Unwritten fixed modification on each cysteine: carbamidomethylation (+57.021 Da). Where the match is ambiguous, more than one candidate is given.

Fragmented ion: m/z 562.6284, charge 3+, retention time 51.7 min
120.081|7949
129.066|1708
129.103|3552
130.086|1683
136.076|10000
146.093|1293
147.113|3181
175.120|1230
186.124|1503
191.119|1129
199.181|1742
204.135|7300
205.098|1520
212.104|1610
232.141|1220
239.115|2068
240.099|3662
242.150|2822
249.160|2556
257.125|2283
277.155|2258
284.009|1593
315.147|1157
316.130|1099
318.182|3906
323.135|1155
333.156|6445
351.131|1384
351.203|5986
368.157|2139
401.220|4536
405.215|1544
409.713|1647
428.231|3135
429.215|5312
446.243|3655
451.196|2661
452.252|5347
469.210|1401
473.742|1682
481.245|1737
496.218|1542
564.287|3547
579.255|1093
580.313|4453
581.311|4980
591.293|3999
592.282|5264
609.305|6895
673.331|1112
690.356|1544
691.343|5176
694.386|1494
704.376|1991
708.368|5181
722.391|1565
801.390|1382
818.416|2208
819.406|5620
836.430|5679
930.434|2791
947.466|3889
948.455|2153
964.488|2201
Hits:
1. QGFLYLQQQQTFGK (confidence 99%)
PTMs: none
Calculated mass: 1684.8573 Da
Explained intensity: 77%
Bond coverage: 11 of 13
Species: Homo sapiens
Measured neutral mass: 1684.863 Da
Peak labels: 147.113 (y1+), 204.135 (y2+), 351.203 (y3+), 452.252 (y4+), 580.313 (y5+), 708.368 (y6+), 836.430 (y7+), 964.488 (y8+), 333.156 (b3+), 446.243 (b4+), 609.305 (b5+), 722.391 (b6+), 129.103 (y1-H2O+), 130.086 (y1-NH3+), 186.124 (y2-H2O+), 690.356 (y6-H2O+), 691.343 (y6-NH3+), 818.416 (y7-H2O+), 819.406 (y7-NH3+), 409.713 (y7-H2O++), 947.466 (y8-NH3+), 473.742 (y8-H2O++), 315.147 (b3-H2O+), 316.130 (b3-NH3+), 428.231 (b4-H2O+), 429.215 (b4-NH3+), 591.293 (b5-H2O+), 592.282 (b5-NH3+), 704.376 (b6-H2O+), 581.311 (a5+), 205.098 (GF internal), 242.150 (LQ internal), 249.160 (LY-CO internal), 257.125 (QQ internal), 277.155 (LY internal), 318.182 (GFL internal), 405.215 (YLQ internal), 481.245 (GFLY internal), 120.081 (F immonium), 136.076 (Y immonium)

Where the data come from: The analysed material came from Homo sapiens. Protein cleavage by trypsin. The method of fragmentation was HCD.